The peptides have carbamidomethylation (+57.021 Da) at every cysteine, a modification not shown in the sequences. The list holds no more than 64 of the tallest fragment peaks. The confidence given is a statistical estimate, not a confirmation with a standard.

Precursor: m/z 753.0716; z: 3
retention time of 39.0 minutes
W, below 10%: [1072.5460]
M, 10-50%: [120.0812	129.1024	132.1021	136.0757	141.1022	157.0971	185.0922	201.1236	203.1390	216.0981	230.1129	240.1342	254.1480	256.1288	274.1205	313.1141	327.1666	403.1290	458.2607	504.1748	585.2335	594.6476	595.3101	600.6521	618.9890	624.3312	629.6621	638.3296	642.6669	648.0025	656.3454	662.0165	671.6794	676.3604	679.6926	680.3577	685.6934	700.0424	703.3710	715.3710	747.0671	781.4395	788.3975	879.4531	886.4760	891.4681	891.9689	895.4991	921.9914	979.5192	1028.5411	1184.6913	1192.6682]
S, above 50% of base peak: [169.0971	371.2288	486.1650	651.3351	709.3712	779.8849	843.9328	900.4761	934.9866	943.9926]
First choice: IRTRELQSMADQEKISPAAL
Probability: 90%
Modified residues: none
Elemental formula: C95H165N29O32S
Theoretical neutral mass: 2256.1896 Da
Precursor mass error: +1.5 ppm
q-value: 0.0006
Ions assigned: y1 = 132.1021; y2 = 203.1390; y4 = 371.2288; y5 = 458.2607; y17+++ = 629.6621; b11++ = 651.3351; b12++ = 715.3710; b13++ = 779.8849; b14++ = 843.9328; b15++ = 900.4761; b16++ = 943.9926; b15-H2O++ = 891.4681; b15-NH3++ = 891.9689; b16-H2O++ = 934.9866; precursor-H2O+++ = 747.0671; internal PA-CO = 141.1022; internal SP-CO = 157.0971; internal PA = 169.0971; internal SP = 185.0922; internal IS = 201.1236; internal QS = 216.0981; internal PAA = 240.1342; internal SPA = 256.1288; internal SPAA = 327.1666

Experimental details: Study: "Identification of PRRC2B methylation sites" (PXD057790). The sample derives from Homo sapiens. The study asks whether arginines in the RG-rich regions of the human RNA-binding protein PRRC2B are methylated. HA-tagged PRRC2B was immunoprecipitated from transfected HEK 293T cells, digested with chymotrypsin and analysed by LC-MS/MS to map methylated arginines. Recorded for this sample: strain: HEK 293T; extract: chymotrypsin digest. The enzyme used for digestion was chymotrypsin. Instrument: Q Exactive (fragmentation by HCD).